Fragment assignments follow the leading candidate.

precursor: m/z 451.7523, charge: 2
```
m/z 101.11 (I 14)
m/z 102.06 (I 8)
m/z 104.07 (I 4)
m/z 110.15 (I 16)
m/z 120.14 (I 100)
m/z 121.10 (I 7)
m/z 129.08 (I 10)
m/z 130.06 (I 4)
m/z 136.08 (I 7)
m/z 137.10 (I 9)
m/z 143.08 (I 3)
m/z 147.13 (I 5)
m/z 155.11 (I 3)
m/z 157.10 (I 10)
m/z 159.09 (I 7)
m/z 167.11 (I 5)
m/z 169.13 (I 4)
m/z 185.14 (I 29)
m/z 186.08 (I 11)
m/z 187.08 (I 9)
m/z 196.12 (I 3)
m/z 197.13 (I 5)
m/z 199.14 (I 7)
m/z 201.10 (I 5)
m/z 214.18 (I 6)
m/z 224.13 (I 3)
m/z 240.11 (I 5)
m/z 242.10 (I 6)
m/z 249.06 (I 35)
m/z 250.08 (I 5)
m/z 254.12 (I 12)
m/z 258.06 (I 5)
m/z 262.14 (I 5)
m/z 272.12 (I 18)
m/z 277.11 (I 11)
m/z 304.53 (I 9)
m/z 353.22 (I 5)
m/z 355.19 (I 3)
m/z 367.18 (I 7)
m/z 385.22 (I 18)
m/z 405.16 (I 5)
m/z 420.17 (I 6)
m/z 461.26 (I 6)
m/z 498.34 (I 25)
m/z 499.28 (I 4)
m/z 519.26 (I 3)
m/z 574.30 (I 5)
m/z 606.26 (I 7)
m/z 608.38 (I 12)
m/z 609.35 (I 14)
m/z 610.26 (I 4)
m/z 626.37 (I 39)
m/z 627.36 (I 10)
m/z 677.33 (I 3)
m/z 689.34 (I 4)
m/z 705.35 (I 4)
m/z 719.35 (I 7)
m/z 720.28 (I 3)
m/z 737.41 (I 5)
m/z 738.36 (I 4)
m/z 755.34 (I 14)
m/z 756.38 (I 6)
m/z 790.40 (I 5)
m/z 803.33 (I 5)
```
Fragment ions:
y1-H2O 167.11
y1 185.14
a2 249.06
y2-H2O 254.12
y2 272.12
b2 277.11
y3-H2O 367.18
y3 385.22
b3 405.16
y4 498.34
y4 iso1 499.28
y5-H2O 608.38
y5-NH3 609.35
y5-NH3 iso1 610.26
y5 626.37
y5 iso1 627.36
y6-H2O 737.41
y6 755.34
y6 iso1 756.38
Match: FEQLISR(+10)
P(correct): 0.99
Modified residues: a heavy SILAC label on R7; Elemental formula: C34[13C]6H65N7[15N]4O12; Monoisotopic mass: 901.4897 Da; Share of listed intensity explained: 43%; Bond coverage: 6 of 6; Protein match: Pre-mRNA-splicing factor SYF1 (XAB2, Q9HCS7); Protein positions: 334-340; Organism: Homo sapiens; Stretches of unproven order: none

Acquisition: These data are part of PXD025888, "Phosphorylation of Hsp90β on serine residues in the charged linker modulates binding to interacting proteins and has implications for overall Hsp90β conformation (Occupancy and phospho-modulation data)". The sample derives from Homo sapiens. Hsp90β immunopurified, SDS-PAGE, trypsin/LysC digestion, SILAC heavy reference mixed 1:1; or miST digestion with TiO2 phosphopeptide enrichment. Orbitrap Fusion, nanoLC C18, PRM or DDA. Spectra from Orbitrap Fusion. MS2 resolution: low (0.5 m/z tolerance).